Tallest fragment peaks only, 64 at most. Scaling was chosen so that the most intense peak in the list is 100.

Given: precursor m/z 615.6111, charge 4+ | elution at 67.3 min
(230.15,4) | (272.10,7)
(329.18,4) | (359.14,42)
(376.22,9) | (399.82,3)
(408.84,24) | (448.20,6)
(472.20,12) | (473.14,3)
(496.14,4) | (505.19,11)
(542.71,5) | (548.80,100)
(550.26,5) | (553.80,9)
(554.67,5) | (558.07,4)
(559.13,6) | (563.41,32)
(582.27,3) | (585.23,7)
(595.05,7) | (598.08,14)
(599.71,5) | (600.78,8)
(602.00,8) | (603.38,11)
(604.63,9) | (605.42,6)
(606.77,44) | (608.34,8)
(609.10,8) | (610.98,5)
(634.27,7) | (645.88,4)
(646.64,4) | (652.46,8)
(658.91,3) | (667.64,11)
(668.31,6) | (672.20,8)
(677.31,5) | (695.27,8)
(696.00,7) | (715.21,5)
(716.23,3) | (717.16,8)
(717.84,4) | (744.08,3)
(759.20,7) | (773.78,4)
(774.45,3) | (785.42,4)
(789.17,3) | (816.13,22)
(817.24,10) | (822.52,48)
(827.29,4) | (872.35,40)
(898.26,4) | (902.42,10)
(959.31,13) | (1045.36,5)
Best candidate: (tmt)-SAVDLTPIVVEDK(tmt)EEK(tmt)
Match confidence: 99%
Modifications: a TMT 6/10/11-plex tag on the N-terminus, a TMT 6/10/11-plex tag on K13 and a TMT 6/10/11-plex tag on K16; Calculated mass: 2458.4139 Da; Mass error: +0.6 ppm; Bond coverage: 10 of 15; Protein: Chromodomain-helicase-DNA-binding protein 4 (Chd4, Q6PDQ2); Protein positions: 1651-1666; Protein's organism: Mus musculus; Stretches of unproven order: S1-D4, V10-E11, D12-K13
Identified fragments: [(359.14, "y1-NH3"), (376.22, "y1"), (505.19, "y2"), (548.80, "y10+++"), (553.80, "y5++"), (563.41, "b9++"), (602.00, "b4"), (634.27, "y3"), (667.64, "y7++"), (677.31, "b11++"), (715.21, "b5"), (717.16, "y8++"), (773.78, "y9++"), (816.13, "b6"), (817.24, "b6 isotope"), (822.52, "y10++")]

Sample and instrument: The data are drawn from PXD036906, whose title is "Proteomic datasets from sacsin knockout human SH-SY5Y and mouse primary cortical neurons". Sample: Mus musculus. Proteins were cut into peptides with trypsin. The method of fragmentation was CID. Fragment masses are of low resolution, good to about 0.5 m/z.